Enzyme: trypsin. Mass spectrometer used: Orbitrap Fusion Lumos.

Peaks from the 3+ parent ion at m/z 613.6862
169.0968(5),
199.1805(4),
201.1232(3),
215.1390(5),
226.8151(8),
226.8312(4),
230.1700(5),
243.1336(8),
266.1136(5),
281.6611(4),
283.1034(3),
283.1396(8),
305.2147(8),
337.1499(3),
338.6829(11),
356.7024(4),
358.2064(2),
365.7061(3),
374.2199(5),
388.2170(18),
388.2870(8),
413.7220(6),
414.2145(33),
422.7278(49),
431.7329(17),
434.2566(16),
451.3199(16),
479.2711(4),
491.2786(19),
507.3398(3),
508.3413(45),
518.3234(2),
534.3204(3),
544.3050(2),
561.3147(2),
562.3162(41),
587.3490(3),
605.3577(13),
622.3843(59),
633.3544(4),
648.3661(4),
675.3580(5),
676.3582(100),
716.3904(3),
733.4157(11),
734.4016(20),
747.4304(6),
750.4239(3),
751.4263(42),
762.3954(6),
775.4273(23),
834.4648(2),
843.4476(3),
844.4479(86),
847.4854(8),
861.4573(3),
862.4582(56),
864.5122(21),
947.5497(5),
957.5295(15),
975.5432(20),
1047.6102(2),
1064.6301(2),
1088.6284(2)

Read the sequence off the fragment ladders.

The 3+ precursor at m/z 613.6862 corresponds to a neutral mass of 1838.037 Da.

y series, read from the C-terminus, starting from water plus a proton (19.018):
y1 451.3199: +432.3021 = K(+304.21)
y2 508.3413: +57.0214 = G
y3 622.3843: +114.0430 = N
y4 751.4263: +129.0420 = E
y5 864.5122: +113.0859 = L/I
y7 1064.6301: +200.1179 = a gap that could be L/I + S, or T + V
Difference between MH+ and the last y ion: 774.41 = unidentified residues

b ions read from the N-terminal end; the starting point is a proton (1.007):
b1 434.2566: +433.2493 = E with the terminal +304.21
b2 491.2786: +57.0220 = G
b3 562.3162: +71.0376 = A
b4 676.3582: +114.0420 = N
b5 775.4273: +99.0691 = V
b6 862.4582: +87.0309 = S
b7 975.5432: +113.0850 = L/I
b8 1088.6284: +113.0852 = L/I

The peptide comes out as [TMTpro]-EGANVSIIENGK[TMTpro], calculated mass 1838.039 Da. The masses do not tell L from I, so that choice is not read from the ladders.

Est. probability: 0.99
Peak assignments: 201.1232 SI internal, 215.1390 IE-CO internal, 243.1336 IE internal, 305.2147 tag ion, 434.2566 b1, 451.3199 y1, 491.2786 b2, 508.3413 y2, 534.3204 a3, 544.3050 b3-H2O, 562.3162 b3, 605.3577 y3-NH3, 622.3843 y3, 648.3661 a4, 676.3582 b4, 733.4157 y4-H2O, 734.4016 y4-NH3, 747.4304 a5, 751.4263 y4, 775.4273 b5, 834.4648 a6, 844.4479 b6-H2O, 847.4854 y5-NH3, 862.4582 b6, 864.5122 y5, 947.5497 a7, 957.5295 b7-H2O, 975.5432 b7, 1047.6102 y7-NH3, 1064.6301 y7, 1088.6284 b8